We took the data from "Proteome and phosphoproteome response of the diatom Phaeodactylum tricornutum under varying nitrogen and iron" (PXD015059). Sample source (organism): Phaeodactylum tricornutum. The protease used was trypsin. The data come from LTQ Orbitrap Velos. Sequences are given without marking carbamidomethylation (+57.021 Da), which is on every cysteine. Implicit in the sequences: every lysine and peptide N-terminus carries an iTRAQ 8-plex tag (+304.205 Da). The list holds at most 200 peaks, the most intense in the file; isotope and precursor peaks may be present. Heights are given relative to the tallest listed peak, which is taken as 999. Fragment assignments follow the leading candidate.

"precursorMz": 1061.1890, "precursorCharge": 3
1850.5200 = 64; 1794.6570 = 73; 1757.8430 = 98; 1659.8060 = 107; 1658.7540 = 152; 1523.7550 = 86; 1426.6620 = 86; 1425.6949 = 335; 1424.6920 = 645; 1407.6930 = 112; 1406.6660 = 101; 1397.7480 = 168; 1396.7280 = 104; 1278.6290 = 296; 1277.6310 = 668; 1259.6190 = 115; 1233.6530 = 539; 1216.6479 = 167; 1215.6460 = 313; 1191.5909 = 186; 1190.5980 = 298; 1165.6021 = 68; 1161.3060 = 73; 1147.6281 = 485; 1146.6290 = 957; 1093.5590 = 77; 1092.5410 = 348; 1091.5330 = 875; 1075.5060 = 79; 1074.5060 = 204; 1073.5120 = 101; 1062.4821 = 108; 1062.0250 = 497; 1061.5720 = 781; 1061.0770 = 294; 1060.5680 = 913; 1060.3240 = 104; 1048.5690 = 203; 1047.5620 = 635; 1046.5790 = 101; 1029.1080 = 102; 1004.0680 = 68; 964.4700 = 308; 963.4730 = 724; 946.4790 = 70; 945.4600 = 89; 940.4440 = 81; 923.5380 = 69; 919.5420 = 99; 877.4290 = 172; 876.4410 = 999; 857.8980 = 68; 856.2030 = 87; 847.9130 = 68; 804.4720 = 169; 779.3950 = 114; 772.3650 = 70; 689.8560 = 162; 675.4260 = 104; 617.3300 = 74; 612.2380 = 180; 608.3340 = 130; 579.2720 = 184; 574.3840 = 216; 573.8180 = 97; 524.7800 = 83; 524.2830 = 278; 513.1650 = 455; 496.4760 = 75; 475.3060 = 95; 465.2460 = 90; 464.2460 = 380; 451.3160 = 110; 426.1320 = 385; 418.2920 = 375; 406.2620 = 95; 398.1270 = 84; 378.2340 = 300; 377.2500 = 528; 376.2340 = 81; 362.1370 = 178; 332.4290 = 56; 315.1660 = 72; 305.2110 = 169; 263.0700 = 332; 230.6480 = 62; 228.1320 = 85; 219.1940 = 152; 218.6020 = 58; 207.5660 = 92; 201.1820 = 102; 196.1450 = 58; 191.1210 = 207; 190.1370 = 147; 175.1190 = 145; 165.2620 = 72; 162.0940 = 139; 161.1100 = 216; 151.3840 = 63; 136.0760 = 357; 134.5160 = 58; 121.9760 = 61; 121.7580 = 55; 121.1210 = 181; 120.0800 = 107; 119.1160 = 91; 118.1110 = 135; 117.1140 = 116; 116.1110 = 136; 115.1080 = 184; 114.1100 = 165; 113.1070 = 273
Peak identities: 175.1190 [y1]; 464.2460 [y4]; 579.2720 [y5]; 779.3950 [y7]; 876.4410 [y8]; 963.4730 [y9]; 1091.5330 [y10]; 1190.5980 [y11]; 1277.6310 [y12]; 1424.6920 [y13]; 1523.7550 [y14]; 418.2920 [b1]; 574.3840 [b3]; 675.4260 [b4]; 804.4720 [b5]; 1047.5620 [b7]; 1146.6290 [b8]; 1233.6530 [b9]; 1396.7280 [b10]; 1757.8430 [b13]; 945.4600 [y9-H2O]; 1073.5120 [y10-H2O]; 1074.5060 [y10-NH3]; 1259.6190 [y12-H2O]; 1407.6930 [y13-NH3]; 1215.6460 [b9-H2O]; 228.1320 [internal VQ]; 263.0700 [internal M(+15.99)D]; 315.1660 [internal SVQ]; 362.1370 [internal M(+15.99)DV]; 426.1320 [internal YM(+15.99)D]; 513.1650 [internal SYM(+15.99)D]; 136.0760 [immonium Y]; 305.2110 [whole tag]; 113.1070 [tag reporter]; 114.1100 [tag reporter]; 115.1080 [tag reporter]; 116.1110 [tag reporter]; 117.1140 [tag reporter]; 118.1110 [tag reporter]; 119.1160 [tag reporter]; 121.1210 [tag reporter]; 465.2460 [y4 13C]; 964.4700 [y9 13C]; 1048.5690 [b7 13C]; 1075.5060 [y10-NH3 13C]; 1092.5410 [y10 13C]; 1147.6281 [b8 13C]; 1191.5909 [y11 13C]; 1216.6479 [b9-H2O 13C]; 1278.6290 [y12 13C]; 1425.6949 [y13 13C]
Hits: {"LGVTENEVSYM(+15.99)DVFSVQSPTVDSTTR": "99%"}
Modified residues: oxidation on M11
Error: +0.4 ppm
Matched intensity: 63%
Source protein: Iron starvation induced protein (ISIP1, B7GA90)
Residues: 143-168
Species: Phaeodactylum tricornutum
Residues the ladder does not order: G2-V3, N6-E7, M11-D12, T20-V21, S23-T25